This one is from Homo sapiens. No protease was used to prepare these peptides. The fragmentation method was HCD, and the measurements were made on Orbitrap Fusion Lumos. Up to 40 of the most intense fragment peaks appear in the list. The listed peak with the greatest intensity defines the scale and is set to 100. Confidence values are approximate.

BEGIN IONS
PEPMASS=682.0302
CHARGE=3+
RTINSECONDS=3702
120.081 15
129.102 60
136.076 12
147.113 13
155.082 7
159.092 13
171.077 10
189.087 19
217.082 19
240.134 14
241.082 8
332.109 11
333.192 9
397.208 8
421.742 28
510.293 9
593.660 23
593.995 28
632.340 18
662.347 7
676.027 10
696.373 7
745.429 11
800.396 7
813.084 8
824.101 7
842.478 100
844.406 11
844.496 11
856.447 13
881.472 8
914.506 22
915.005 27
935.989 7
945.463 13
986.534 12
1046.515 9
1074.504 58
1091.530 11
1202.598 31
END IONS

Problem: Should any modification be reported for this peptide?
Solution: None.

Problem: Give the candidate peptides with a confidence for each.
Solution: SEDAIRTATEKPLGELWK
ID confidence: 99%

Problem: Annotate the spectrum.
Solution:
mz,ion
147.113,y1
333.192,y2
632.340,y5
745.429,y6
842.478,y7
421.742,y7(2+)
914.506,y16(2+)
217.082,b2
332.109,b3
945.463,b9
1074.504,b10
1202.598,b11
856.447,b16(2+)
129.102,y1-H2O
189.087,a2
1046.515,a10
676.027,precursor-H2O(3+)
397.208,internal-PLGE
510.293,internal-PLGEL
696.373,internal-PLGELW
159.092,imm(W)
915.005,y16(2+) 13C

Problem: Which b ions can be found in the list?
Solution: b2, b3, b9, b10, b11 and b16.

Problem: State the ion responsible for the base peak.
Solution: The ion y7 gives the peak at m/z 842.478; it corresponds to the last 7 residues (PLGELWK), charge 1+.

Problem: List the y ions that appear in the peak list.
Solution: y1, y2, y5, y6, y7 and y16.

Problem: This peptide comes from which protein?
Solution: Thymidylate kinase (DTYMK, P23919), residues 195 to 212.